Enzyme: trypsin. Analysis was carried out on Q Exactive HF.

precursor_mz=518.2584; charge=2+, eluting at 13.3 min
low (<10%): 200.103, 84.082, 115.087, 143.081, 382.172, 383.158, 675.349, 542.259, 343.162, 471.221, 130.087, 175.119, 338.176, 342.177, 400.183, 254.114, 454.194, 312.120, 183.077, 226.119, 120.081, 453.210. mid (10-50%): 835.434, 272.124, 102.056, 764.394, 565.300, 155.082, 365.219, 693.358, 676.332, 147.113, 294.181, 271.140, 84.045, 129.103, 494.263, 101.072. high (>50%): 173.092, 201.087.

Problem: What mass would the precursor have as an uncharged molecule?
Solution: 1034.502 Da = 2 × (m/z − 1.00728).

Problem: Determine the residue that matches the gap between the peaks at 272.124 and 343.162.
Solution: The step is 71.038; alanine (A) has residue mass 71.037 and matches it.

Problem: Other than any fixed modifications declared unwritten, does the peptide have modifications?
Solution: No, none.

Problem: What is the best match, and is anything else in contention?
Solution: AEAAQAEAFK (very high, 99%)

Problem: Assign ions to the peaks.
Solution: {"147.11": "y1+", "294.18": "y2+", "365.22": "y3+", "494.26": "y4+", "565.30": "y5+", "693.36": "y6+", "764.39": "y7+", "835.43": "y8+", "201.09": "b2+", "272.12": "b3+", "343.16": "b4+", "471.22": "b5+", "542.26": "b6+", "129.10": "y1-H2O+", "130.09": "y1-NH3+", "675.35": "y6-H2O+", "676.33": "y6-NH3+", "338.18": "y6-H2O++", "183.08": "b2-H2O+", "254.11": "b3-H2O+", "453.21": "b5-H2O+", "454.19": "b5-NH3+", "173.09": "a2+", "115.09": "int(AA-CO)", "143.08": "int(AA)", "200.10": "int(AQ)", "271.14": "int(AAQ)", "342.18": "int(AAQA)", "400.18": "int(EAAQ)", "84.05": "E-H2O immonium", "84.08": "K-NH3 immonium", "101.07": "Q immonium", "102.06": "E immonium", "120.08": "F immonium"}